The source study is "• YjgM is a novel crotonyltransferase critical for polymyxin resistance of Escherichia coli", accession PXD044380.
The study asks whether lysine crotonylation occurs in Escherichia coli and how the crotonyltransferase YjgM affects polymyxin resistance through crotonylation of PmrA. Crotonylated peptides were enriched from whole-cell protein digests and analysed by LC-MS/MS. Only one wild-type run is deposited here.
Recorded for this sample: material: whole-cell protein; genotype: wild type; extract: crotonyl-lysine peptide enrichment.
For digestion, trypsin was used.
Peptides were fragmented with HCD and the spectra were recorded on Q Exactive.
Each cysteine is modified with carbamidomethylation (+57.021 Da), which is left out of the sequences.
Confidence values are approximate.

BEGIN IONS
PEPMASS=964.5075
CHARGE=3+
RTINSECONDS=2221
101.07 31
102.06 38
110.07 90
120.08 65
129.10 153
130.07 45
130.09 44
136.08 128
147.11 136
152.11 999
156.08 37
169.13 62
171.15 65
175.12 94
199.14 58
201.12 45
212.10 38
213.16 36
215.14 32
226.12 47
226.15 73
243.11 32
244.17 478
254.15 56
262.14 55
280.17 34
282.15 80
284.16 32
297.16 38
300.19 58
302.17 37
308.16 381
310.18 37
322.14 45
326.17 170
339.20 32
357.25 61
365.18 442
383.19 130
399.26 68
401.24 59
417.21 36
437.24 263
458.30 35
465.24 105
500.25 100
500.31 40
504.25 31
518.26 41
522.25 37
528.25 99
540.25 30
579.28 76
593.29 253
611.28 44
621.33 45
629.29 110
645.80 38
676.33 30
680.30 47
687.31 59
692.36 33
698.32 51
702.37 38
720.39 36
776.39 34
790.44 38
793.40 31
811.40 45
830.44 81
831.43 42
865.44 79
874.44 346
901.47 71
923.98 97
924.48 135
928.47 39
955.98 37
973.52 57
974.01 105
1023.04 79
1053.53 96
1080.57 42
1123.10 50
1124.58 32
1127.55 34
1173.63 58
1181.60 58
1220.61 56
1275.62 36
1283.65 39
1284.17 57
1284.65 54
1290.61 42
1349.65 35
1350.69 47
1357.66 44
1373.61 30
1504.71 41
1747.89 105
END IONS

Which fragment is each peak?
147.11: y1+, 244.17: y2+, 357.25: y3+, 458.30: y4+, 790.44: y7+, 1220.61: y11+, 1357.66: y12+, 776.39: y14++, 1747.89: y16+, 874.44: y16++, 923.98: y17++, 973.52: y18++, 1023.04: y19++, 1123.10: y21++, 1173.63: y22++, 1283.65: y24++, 326.17: b2+, 383.19: b3+, 129.10: y1-H2O+, 130.09: y1-NH3+, 226.15: y2-H2O+, 865.44: y16-H2O++, 308.16: b2-H2O+, 365.18: b3-H2O+, 528.25: b4-H2O+, 629.29: b5-H2O+, 928.47: b8-H2O+, 465.24: b8-NH3++, 102.06: a1+, 171.15: int. VV-CO, 199.14: int. VV, 201.12: int. SL, 213.16: int. LV, 215.14: int. TL, 254.15: int. K(+68.03)G, 284.16: int. TSL-H2O, 300.19: int. SLV, 302.17: int. TSL, 322.14: int. GYT, 399.26: int. SLVV, 401.24: int. TSLV, 417.21: int. K(+68.03)GY, 518.26: int. K(+68.03)GYT, 110.07: Imm-H, 120.08: Imm-F, 136.08: Imm-Y, 924.48: y17++ isotope

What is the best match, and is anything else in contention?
{"EK(+68.03)GYTSLVVVPVGHHSVEDFNATLPK": "almost certain, 99%"}

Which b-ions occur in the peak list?
b2 and b3.